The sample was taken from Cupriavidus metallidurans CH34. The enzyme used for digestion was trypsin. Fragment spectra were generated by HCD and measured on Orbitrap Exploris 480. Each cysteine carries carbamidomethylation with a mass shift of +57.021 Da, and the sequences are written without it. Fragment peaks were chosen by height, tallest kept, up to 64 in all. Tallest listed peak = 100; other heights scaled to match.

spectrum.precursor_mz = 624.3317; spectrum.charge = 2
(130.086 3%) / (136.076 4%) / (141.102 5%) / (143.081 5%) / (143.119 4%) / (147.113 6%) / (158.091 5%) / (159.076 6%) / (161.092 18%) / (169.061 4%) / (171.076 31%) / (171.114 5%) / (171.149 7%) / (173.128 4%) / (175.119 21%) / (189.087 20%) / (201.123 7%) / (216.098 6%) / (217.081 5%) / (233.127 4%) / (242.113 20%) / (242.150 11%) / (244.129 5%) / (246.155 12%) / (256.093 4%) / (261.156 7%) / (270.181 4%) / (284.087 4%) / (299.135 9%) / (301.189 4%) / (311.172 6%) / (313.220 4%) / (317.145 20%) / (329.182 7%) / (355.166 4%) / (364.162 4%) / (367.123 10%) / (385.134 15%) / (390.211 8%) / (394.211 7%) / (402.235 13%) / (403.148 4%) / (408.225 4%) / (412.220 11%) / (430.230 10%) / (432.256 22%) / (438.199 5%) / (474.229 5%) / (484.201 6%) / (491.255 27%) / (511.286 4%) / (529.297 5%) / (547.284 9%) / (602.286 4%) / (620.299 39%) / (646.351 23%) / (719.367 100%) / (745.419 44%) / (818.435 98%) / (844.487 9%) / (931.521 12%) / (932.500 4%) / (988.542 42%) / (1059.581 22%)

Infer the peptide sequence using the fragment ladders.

From precursor m/z 624.3317 and charge 2+, the neutral mass comes to 1246.649 Da.

Take water plus a proton (19.018) as the start and read the y series from the C-terminus:
y1 175.119: +156.101 = R
y2 246.155: +71.036 = A
y4 390.211: +144.056 = a gap, perhaps G + S
y5 491.255: +101.044 = T
y6 620.299: +129.044 = E
y7 719.367: +99.068 = V
y8 818.435: +99.068 = V
y9 931.521: +113.086 = L/I
y10 988.542: +57.021 = G
y11 1059.581: +71.039 = A
Final y -> MH+: 188.08 = a gap, perhaps G + M, or S + T

b ladder, starting at 1.007 for a proton, read from the N-terminus:
b2 189.087: +188.080 = a gap, perhaps G + M, or S + T
b 317.145: +128.058 = a gap, perhaps Q, or A + G
b 430.230: +113.085 = L/I
b 529.297: +99.067 = V

Result: <gap 188.080>AGLVVET<gap 144.056>AR, incomplete where a mass is shown. L = Leu or Ile.

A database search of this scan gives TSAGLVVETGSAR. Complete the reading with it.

Gap 188.080 -> TS (188.080)
Gap 144.056 -> GS (144.053)
Its calculated mass is 1246.652 Da, and the precursor gives 1246.649.

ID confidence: very strong, 99%
Fragment ions: internal GL-CO at 143.119; y1-NH3 at 158.091; internal SA at 159.076; a2 at 161.092; b2-H2O at 171.076; internal GL at 171.114; y1 at 175.119; b2 at 189.087; internal SAG at 216.098; b3-H2O at 242.113; internal AGL at 242.150; y2 at 246.155; internal GLV at 270.181; b4-H2O at 299.135; b4 at 317.145; internal SAGL at 329.182; y4 at 390.211; a5 at 402.235; b5-H2O at 412.220; b5 at 430.230; y5-NH3 at 474.229; y5 at 491.255; b6-H2O at 511.286; b6 at 529.297; y6-H2O at 602.286; y6 at 620.299; y7 at 719.367; y8 at 818.435; y9 at 931.521; y10 at 988.542; y11 at 1059.581
Further peaks fit a co-eluting peptide: EGDTVVVDGTVR, 2+, precursor 623.82. Ions: b4 at 403.148; y4 at 432.256; y5 at 547.284; y6 at 646.351; y7 at 745.419; y8 at 844.487